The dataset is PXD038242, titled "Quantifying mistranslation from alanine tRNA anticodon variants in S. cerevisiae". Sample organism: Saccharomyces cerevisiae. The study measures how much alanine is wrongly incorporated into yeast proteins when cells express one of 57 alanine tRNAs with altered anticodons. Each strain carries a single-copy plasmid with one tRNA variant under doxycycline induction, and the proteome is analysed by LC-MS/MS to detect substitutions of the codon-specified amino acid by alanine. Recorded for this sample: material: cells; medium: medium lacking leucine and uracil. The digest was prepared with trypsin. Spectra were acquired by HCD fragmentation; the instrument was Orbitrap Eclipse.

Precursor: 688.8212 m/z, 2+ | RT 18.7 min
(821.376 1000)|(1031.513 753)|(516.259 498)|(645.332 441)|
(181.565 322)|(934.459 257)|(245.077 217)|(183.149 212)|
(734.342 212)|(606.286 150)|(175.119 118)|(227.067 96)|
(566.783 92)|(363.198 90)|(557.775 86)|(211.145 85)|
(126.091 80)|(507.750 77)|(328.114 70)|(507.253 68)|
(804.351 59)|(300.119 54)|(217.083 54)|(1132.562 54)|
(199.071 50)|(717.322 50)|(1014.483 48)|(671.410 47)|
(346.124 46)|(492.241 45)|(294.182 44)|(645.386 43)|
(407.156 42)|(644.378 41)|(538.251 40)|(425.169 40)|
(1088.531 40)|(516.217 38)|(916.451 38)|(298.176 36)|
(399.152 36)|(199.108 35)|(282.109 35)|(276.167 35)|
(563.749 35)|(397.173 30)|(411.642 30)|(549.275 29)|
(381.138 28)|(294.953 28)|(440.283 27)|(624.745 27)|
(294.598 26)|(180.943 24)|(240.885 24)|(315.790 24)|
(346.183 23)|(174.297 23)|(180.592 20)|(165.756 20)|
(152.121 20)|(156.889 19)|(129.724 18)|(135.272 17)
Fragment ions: 175.12 y1; 276.17 y2; 363.20 y3; 492.24 y4; 606.29 y5; 734.34 y6; 821.38 y7; 934.46 y8; 1031.51 y9; 516.26 y9++; 1132.56 y10; 566.78 y10++; 245.08 b2; 346.12 b3; 717.32 y6-NH3; 804.35 y7-NH3; 916.45 y8-H2O; 1014.48 y9-NH3; 507.25 y9-H2O++; 507.75 y9-NH3++; 557.78 y10-H2O++; 227.07 b2-H2O; 328.11 b3-H2O; 425.17 b4-H2O; 538.25 b5-H2O; 217.08 a2; 183.15 internal PL-CO; 199.11 internal TP; 211.15 internal PL; 298.18 internal PLS
Likeliest peptide: EDTPLSQNESTR (99%)
Mods: none
Monoisotopic mass: 1375.6216 Da
Mass error: +4.6 ppm
Intensity explained: 72%
Bonds covered: 10 of 11
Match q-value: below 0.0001
Measured neutral mass: 1375.628 Da
Stretches of unproven order: E1-D2